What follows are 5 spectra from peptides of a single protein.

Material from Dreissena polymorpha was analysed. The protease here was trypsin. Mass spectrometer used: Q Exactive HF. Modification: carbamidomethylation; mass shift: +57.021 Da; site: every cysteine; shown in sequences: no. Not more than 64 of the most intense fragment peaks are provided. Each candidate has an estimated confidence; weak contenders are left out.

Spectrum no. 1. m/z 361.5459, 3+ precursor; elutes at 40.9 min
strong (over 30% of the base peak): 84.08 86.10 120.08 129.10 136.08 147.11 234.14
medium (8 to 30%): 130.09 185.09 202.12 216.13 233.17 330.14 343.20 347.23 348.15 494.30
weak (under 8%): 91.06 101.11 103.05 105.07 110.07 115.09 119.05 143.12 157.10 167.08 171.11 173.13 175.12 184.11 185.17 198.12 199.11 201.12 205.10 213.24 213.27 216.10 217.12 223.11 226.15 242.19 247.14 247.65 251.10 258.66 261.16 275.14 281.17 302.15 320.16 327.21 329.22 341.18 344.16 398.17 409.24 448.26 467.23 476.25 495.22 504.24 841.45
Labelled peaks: 84.08 [K-17 immonium] | 86.10 [L/I immonium] | 101.11 [K immonium] | 120.08 [F immonium] | 129.10 [y1-18] | 130.09 [y1-17] | 136.08 [Y immonium] | 147.11 [y1] | 157.10 [int PS-28] | 167.08 [int PS-18] | 173.13 [int LS-28] | 185.09 [int PS] | 201.12 [int LS] | 216.13 [y2-18] | 217.12 [y2-17] | 223.11 [int SY-28] | 226.15 [int KP] | 233.17 [int FL-28] | 234.14 [y2] | 242.19 [b2] | 247.65 [y4^2] | 251.10 [int SY] | 261.16 [int FL] | 329.22 [y3-18] | 330.14 [int PSY-18] | 347.23 [y3] | 348.15 [int PSY] | 409.24 [b4-17] | 476.25 [int KPSY] | 494.30 [y4] | 495.22 [int PSYF] | 841.45 [y7]
Ranking:
1. LKPSYFLSK (98%)

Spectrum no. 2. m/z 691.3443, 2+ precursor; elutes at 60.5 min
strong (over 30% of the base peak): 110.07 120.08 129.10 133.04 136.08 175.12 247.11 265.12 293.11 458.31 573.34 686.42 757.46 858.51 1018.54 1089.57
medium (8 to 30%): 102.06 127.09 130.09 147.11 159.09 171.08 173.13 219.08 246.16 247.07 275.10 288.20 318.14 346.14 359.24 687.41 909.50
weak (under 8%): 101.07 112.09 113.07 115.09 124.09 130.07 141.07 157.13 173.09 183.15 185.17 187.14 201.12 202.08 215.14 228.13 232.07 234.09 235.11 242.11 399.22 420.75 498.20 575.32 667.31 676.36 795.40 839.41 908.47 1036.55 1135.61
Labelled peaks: 102.06 [a1] | 112.09 [R-17 immonium] | 133.04 [C(cam) immonium] | 136.08 [Y immonium] | 173.09 [int TA] | 175.12 [y1] | 232.07 [int AC] | 235.11 [int YA] | 246.16 [y2] | 265.12 [a2] | 275.10 [b2-18] | 293.11 [b2] | 346.14 [b3-18] | 359.24 [y3] | 420.75 [y8-18^2] | 458.31 [y4] | 573.34 [y5] | 686.42 [y6] | 757.46 [y7] | 858.51 [y8] | 1018.54 [y9] | 1089.57 [y10]
Ranking:
1. EYACTAIDVIAR (99%)

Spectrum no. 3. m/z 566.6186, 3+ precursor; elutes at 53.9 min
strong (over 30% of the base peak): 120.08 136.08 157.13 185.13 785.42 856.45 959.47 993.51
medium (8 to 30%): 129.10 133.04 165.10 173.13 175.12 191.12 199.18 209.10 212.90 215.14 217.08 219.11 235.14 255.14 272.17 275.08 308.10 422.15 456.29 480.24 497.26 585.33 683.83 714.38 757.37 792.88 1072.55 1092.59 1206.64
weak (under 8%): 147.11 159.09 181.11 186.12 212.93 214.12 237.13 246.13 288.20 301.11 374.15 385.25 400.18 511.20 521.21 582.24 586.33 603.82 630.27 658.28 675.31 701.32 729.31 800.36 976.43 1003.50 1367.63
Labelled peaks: 120.08 [F immonium] | 133.04 [C(cam) immonium] | 157.13 [a2] | 175.12 [y1] | 181.11 [int HA-28] | 185.13 [b2] | 186.12 [int NV-28] | 191.12 [int AF-28] | 209.10 [int HA] | 214.12 [int NV] | 219.11 [int AF] | 255.14 [y2-17] | 272.17 [y2] | 275.08 [int CN] | 308.10 [int FC] | 374.15 [int CNV] | 385.25 [y3] | 422.15 [int FCN] | 456.29 [y4] | 497.26 [y9^2] | 521.21 [int FCNV] | 585.33 [y5] | 603.82 [y11^2] | 675.31 [y12-17^2] | 683.83 [y12^2] | 714.38 [y6] | 757.37 [y13^2] | 785.42 [y7] | 792.88 [y14^2] | 856.45 [y8] | 993.51 [y9] | 1092.59 [y10] | 1206.64 [y11]
Ranking:
1. LAFCNVHAAEEALPR (99%)

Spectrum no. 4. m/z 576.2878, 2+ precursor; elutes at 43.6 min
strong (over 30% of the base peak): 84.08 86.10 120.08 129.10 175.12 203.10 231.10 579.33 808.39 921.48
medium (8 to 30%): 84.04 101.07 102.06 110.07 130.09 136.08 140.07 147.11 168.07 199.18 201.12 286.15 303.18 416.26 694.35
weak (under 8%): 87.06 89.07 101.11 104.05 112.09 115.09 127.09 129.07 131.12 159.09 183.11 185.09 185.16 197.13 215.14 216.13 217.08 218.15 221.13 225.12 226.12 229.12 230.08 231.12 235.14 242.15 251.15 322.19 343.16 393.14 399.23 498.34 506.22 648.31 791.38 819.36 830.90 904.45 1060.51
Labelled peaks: 84.04 [E-18 immonium] | 86.10 [L/I immonium] | 87.06 [N immonium] | 101.07 [Q immonium] | 102.06 [E immonium] | 112.09 [R-17 immonium] | 136.08 [Y immonium] | 175.12 [y1] | 203.10 [a2] | 230.08 [int ND] | 231.10 [b2] | 242.15 [int IQ] | 286.15 [y2-17] | 303.18 [y2] | 343.16 [int IND] | 393.14 [int NDY] | 399.23 [y3-17] | 416.26 [y3] | 506.22 [int INDY] | 579.33 [y4] | 694.35 [y5] | 808.39 [y6] | 904.45 [y7-17] | 921.48 [y7]
Ranking:
1. TEINDYIQR (99%)

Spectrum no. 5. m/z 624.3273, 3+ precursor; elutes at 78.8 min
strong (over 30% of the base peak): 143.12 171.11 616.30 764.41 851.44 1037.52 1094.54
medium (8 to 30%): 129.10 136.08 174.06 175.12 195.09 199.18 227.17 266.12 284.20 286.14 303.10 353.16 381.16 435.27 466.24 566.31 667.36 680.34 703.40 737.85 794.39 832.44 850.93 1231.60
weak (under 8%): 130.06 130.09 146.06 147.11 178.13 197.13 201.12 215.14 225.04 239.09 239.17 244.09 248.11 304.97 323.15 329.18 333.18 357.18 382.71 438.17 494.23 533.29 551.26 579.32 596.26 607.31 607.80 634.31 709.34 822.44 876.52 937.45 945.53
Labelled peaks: 143.12 [a2] | 171.11 [b2] | 175.12 [y1] | 195.09 [int HG] | 199.18 [int LL-28] | 227.17 [int LL] | 244.09 [int DGA] | 266.12 [int GAH] | 284.20 [b3] | 286.14 [int LDG] | 323.15 [int GAHG] | 357.18 [int LDGA] | 382.71 [y6^2] | 435.27 [y3] | 566.31 [y4] | 607.31 [y10-18^2] | 616.30 [y10^2] | 667.36 [y5] | 680.34 [y12^2] | 737.85 [y13^2] | 764.41 [y6] | 794.39 [y14^2] | 850.93 [y15^2] | 851.44 [y7] | 1037.52 [y8] | 1094.54 [y9] | 1231.60 [y10]
Ranking:
1. GLLLDGAHGWSPTMFIR (99%)

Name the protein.
Glycerol-3-phosphate dehydrogenase (DPMN_189351, A0A9D4DUQ8).

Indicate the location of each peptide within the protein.
LKPSYFLSK (190-198), GLLLDGAHGWSPTMFIR (467-483), EYACTAIDVIAR (544-555), LAFCNVHAAEEALPR (559-573), TEINDYIQR (622-630).

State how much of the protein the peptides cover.
The covered part amounts to 62 of 667 residues (9%).